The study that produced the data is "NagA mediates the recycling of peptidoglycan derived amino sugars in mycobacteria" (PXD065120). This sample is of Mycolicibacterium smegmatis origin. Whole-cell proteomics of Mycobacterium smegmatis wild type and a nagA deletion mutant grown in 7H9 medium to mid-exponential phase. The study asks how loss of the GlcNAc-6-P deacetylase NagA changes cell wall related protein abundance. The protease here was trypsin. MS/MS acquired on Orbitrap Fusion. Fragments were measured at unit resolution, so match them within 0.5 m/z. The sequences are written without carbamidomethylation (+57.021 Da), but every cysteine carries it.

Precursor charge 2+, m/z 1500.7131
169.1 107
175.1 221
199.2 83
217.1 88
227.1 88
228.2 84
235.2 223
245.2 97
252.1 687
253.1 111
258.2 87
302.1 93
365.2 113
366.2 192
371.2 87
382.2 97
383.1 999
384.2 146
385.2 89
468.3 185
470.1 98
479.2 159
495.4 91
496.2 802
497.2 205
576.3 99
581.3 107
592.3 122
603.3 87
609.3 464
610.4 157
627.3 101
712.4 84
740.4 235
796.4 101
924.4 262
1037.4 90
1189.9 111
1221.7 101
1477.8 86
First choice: NHMIIMPDADLDQAVDALIGAGYGSAGER
Confidence in the match: 0.90
Next best: n/a
Modified residues: none | Calculated mass: 2999.4117 Da | Mass error: -0.0 ppm | Cleavages seen: 11 of 28 | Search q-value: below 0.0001 | Precursor neutral mass: 2999.412 Da | Stretches of unproven order: N1-H2, P7-D16, A17-L18, G20-A21, G22-Y23, G24-E28
Matched peaks: 383.1 (b3), 496.2 (b4), 252.1 (b2), 609.3 (b5), 924.4 (y10), 740.4 (b6), 235.2 (b2-NH3), 175.1 (y1), 497.2 (b4 iso1), 366.2 (b3-NH3), 468.3 (a4), 479.2 (b4-NH3), 610.4 (b5 iso1), 384.2 (b3 iso1), 592.3 (b5-NH3), 365.2 (b3-H2O), 581.3 (a5), 796.4 (y8), 1221.7 (y13), 576.3 (y6), 1037.4 (y11), 1477.8 (b13-NH3), 712.4 (a6)